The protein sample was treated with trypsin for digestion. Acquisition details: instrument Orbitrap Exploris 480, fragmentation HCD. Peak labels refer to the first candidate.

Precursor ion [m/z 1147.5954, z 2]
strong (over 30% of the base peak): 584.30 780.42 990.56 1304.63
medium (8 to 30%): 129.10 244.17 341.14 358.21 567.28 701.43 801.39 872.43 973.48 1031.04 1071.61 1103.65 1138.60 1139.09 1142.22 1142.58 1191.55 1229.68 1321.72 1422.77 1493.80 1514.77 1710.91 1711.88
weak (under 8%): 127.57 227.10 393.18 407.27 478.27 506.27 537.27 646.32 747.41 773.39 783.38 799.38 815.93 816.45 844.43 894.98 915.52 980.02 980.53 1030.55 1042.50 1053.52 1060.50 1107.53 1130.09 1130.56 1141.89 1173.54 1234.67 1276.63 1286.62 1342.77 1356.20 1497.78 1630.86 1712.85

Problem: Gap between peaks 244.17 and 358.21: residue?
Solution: The separation is 114.04, consistent with asparagine (N) at residue mass 114.04.

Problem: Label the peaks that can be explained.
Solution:
ion	m/z
y5	584.30
y9	990.56
b13	1304.63
y7	780.42
y2	244.17
p-NH3++	1139.09
internal PEN	341.14
b9	872.43
b12	1191.55
b15	1514.77
y5-NH3	567.28
b8	801.39
y13	1422.77
p-H2O++	1138.60
y3	358.21
b10	973.48
y1-H2O	129.10
y10	1103.65
y14	1493.80
y20++ M+1	1031.04
y12	1321.72
b12-H2O	1173.54
y19++ M+1	980.53
y20++	1030.55
b11	1060.50
a8	773.39
a9	844.43
y15	1630.86
a13	1276.63
internal PVPEN	537.27
b13-H2O	1286.62
b8-H2O	783.38
y17++	894.98
b11-H2O	1042.50
b7-H2O	646.32
internal PLPV	407.27
y15++	815.93
internal PE	227.10
b4	393.18
y19++	980.02
y14++	747.41

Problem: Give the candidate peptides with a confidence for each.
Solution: YATGIGTHATSMIPLPVPENPK - high, 99%
Likely co-fragmented peptide: GMKNTAEGYNVATDKYEDLLSAGVVDPTKVTR/3 at m/z 1148.24, with y6 701.43, y7 816.45, y8 915.52, y10 1071.61, y12 1229.68, y13 1342.77